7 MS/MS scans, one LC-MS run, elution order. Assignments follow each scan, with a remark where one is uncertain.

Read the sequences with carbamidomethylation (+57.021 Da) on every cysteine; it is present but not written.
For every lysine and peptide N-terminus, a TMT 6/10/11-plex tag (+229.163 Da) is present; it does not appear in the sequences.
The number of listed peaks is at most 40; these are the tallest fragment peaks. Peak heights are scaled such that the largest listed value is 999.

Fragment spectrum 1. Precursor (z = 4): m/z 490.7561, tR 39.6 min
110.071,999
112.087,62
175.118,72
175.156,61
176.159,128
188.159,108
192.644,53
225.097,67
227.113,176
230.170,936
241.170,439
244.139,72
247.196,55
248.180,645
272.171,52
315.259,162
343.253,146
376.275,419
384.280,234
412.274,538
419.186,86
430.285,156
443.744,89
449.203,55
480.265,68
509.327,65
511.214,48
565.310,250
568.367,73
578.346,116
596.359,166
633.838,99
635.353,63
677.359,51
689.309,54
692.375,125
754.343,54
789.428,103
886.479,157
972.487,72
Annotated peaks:
376.275: y1
635.353: y4
692.375: y5
789.428: y6
886.479: y7
443.744: y7²⁺
565.310: y9²⁺
633.838: y10²⁺
677.359: y11²⁺
343.253: b1
412.274: b2-H3PO4
509.327: b3-H3PO4
596.359: b4-H3PO4
315.259: a1
225.097: int(SH)
244.139: int(SR)
511.214: int(PPGGSD)
110.071: Imm-H
112.087: Imm-R-NH3
230.170: tag ion
Matches:
1) IS(ph)PSHSRPPGGSDK (confidence 0.75)
2) ISPS(ph)HSRPPGGSDK (confidence 0.20)
Taxon: Homo sapiens

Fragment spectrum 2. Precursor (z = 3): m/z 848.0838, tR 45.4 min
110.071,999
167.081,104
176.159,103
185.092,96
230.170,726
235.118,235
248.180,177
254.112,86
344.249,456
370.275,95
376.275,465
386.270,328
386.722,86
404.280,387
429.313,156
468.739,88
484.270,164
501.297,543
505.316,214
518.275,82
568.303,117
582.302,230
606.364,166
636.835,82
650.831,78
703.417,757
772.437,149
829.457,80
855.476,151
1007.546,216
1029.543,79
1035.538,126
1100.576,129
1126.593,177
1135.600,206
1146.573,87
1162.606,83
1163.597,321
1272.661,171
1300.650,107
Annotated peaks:
376.275: y1
505.316: y2
606.364: y3
703.417: y4
1162.606: y9
386.270: b1
501.297: b2
772.437: y5-H2O
386.722: y5-H2O²⁺
484.270: b2-NH3
167.081: int(PS-H2O)
185.092: int(PS)
235.118: int(HP)
110.071: Imm-H
230.170: tag ion
Matches:
1) RN(deam)S(ph)NFSVQHPSSTSPTEK (confidence 0.50)
2) RNSNFSVQHPSSTS(ph)PTEK isolated at M+1 (confidence 0.30)

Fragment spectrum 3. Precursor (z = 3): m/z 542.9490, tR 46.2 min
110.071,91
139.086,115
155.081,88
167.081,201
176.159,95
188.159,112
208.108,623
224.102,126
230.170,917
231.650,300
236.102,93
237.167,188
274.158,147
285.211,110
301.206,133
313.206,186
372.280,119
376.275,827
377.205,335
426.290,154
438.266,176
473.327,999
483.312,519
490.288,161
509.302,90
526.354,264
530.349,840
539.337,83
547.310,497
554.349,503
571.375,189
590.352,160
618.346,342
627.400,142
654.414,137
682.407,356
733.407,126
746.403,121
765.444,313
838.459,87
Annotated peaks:
376.275: y1
473.327: y2
237.167: y2²⁺
530.349: y3
627.400: y4
377.205: b1
490.288: b2
547.310: b3
618.346: b4
746.403: b5
426.290: b2-CH4SO
483.312: b3-CH4SO
554.349: b4-CH4SO
682.407: b5-CH4SO
590.352: a4
155.081: int(PG)
230.170: tag ion
Matches:
1) M(ox)IGAQSS(ph)PGPK (confidence 0.80)
2) M(ox)IGAQS(ph)SPGPK (confidence 0.20)
Taxon: Homo sapiens

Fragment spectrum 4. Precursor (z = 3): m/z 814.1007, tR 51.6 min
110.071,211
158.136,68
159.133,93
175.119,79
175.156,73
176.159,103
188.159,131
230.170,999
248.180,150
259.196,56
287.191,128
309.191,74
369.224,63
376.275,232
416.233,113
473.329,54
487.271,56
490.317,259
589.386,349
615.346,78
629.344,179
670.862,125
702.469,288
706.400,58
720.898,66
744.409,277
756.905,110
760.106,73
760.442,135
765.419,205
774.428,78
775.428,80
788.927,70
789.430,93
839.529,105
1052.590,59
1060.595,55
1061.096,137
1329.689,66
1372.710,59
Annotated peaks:
376.275: y1
490.317: y2
589.386: y3
702.469: y4
839.529: y5
287.191: b1
416.233: b2
487.271: b3
629.344: b8-H3PO4²⁺
259.196: a1
110.071: Imm-H
230.170: tag ion
Matches:
1) GEAS(ph)KSQEM(ox)VHLVNK (confidence 0.55)
2) GEASKS(ph)QEM(ox)VHLVNK (confidence 0.45)
Taxon: Homo sapiens

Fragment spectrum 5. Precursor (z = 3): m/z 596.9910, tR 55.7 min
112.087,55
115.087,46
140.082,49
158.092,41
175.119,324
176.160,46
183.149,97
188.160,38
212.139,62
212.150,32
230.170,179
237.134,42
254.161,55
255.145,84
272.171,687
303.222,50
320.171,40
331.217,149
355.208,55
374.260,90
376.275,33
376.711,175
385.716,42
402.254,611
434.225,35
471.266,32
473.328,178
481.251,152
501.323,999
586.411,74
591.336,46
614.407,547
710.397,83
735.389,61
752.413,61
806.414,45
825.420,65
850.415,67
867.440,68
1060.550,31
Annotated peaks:
175.119: y1
272.171: y2
331.217: b1
402.254: b2
501.323: b3
614.407: b4
158.092: y1-NH3
254.161: y2-H2O
255.145: y2-NH3
355.208: y3-H2O
752.413: y7-H3PO4
376.711: y7-H3PO4²⁺
867.440: y8-H3PO4
434.225: y8-H3PO4²⁺
303.222: a1
374.260: a2
473.328: a3
586.411: a4
112.087: Imm-R-NH3
230.170: tag ion
Matches:
1) TAVIPIN(deam)GS(ph)PRTPR (confidence 0.90)
Mods: deamidation on N7 and phosphorylation on S9; Cleavages seen: 6 of 13; Taxon: Homo sapiens

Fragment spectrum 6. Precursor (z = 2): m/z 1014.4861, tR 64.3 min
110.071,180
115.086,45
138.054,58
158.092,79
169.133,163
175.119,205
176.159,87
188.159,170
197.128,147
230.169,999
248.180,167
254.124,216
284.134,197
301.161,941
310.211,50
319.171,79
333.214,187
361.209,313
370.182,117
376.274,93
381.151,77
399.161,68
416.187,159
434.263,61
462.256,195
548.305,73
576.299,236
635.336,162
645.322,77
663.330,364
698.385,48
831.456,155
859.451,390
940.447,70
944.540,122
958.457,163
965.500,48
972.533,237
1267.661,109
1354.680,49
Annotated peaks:
175.119: y1
319.171: y3
361.209: b1
462.256: b2
576.299: b3
663.330: b4
859.451: b6
972.533: b7
158.092: y1-NH3
301.161: y3-H2O
416.187: y4-H2O
958.457: y10-H3PO4
1267.661: y13-H3PO4
1354.680: y14-H3PO4
645.322: b4-H2O
333.214: a1
434.263: a2
548.305: a3
635.336: a4
831.456: a6
944.540: a7
965.500: p-H3PO4²⁺
169.133: int(PV-CO)
197.128: int(PV)
310.211: int(PVL)
230.169: tag ion
Matches:
1) MTNSPVLPVGS(ph)TTN(deam)GSR (confidence 0.90)
Mods: phosphorylation on S11 and deamidation on N14; Cleavages seen: 8 of 16; Taxon: Homo sapiens

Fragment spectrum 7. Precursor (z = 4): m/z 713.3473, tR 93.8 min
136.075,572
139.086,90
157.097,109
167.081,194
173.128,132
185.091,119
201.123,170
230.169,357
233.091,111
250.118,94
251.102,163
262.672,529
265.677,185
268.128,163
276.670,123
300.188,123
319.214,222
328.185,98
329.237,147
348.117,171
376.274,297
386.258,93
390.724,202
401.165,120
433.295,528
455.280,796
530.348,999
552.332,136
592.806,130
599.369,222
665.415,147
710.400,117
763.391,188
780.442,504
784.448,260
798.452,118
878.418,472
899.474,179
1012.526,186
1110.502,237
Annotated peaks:
376.274: y1
433.295: y2
530.348: y3
265.677: y3²⁺
329.237: b1
386.258: b2
763.391: b5
878.418: b6
599.369: y4-H3PO4
300.188: y4-H3PO4²⁺
784.448: y6-H3PO4
455.280: b3-H3PO4
552.332: b4-H3PO4
665.415: b5-H3PO4
780.442: b6-H3PO4
1110.502: b8-H2O
157.097: int(PS-CO)
167.081: int(PS-H2O)
173.128: int(SL-CO)
185.091: int(PS)
201.123: int(SL)
233.091: int(YS-H2O)
251.102: int(YS)
328.185: int(LVD)
136.075: Imm-Y
230.169: tag ion
Matches:
1) VGS(ph)PLDYSLVDLPSTNGQS(ph)PGK isolated at M+1 (confidence 0.98)
Mods: phosphorylation on S3 and phosphorylation on S19; Cleavages seen: 7 of 21; Taxon: Homo sapiens

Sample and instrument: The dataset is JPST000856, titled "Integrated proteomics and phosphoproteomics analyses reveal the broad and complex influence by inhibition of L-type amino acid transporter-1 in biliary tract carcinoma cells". The sample comes from Homo sapiens. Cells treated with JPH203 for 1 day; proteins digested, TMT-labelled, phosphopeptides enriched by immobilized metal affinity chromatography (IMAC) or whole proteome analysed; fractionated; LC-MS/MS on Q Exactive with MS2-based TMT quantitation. Recorded for this sample: strain: KKU-100; material: biliary tract cancer cells; extract: IMAC phosphopeptide enrichment. enzyme=trypsin. Which instrument? Q Exactive.